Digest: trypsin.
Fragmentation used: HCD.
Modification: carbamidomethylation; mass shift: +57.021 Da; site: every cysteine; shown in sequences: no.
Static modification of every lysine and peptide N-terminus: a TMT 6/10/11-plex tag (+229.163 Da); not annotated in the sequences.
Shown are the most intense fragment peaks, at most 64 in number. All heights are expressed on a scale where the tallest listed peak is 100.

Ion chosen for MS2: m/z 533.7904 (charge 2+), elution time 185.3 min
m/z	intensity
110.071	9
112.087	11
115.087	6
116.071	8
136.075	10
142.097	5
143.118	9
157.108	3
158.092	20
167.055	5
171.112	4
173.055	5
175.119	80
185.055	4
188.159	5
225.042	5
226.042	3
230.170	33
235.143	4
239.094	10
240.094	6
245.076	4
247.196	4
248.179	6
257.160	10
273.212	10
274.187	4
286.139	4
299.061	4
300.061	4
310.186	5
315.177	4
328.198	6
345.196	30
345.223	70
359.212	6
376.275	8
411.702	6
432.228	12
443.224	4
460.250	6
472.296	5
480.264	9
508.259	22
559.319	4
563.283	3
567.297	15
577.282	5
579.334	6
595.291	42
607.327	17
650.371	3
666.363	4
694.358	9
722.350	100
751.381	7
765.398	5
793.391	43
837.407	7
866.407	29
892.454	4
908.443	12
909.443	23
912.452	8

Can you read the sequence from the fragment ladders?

Precursor m/z 533.7904 at 2+ works out to 1065.566 Da neutral mass.

In the y series, reading runs from the C-terminus and begins at water plus a proton (19.018):
y1 175.119: +156.101 = R
y2 274.187: +99.068 = V
y3 345.223: +71.036 = A
y4 460.250: +115.027 = D
y5 559.319: +99.069 = V
Final y -> MH+: 507.25 = a gap that could be D + Y, or F + M, or M + M(+15.99), after taking off the terminal +229.16

Stepping through the b ions from the N-terminus, beginning from a proton (1.007):
b1 345.196: +344.189 = D with the terminal +229.16
b2 508.259: +163.063 = Y
b3 607.327: +99.068 = V
b4 722.350: +115.023 = D
b5 793.391: +71.041 = A
b6 892.454: +99.063 = V
From the end of the b ladder to the whole peptide (MH+, less water): 156.11 = R

Answer: the peptide is DYVDAVR, with calculated mass 1065.566 Da.

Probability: 99%
Fragment matches: 722.350 = b4, 175.119 = y1, 345.223 = y3, 793.391 = b5, 230.170 = intact tag, 345.196 = b1, 508.259 = b2, 158.092 = y1-NH3, 607.327 = b3, 112.087 = imm R-NH3, 257.160 = y2-NH3, 136.075 = imm Y, 143.118 = int. AV-CO, 480.264 = a2, 694.358 = a4, 579.334 = a3, 328.198 = y3-NH3, 460.250 = y4, 765.398 = a5, 559.319 = y5, 171.112 = int. AV, 274.187 = y2, 286.139 = int. VDA, 443.224 = y4-NH3, 892.454 = b6, 157.108 = y1-H2O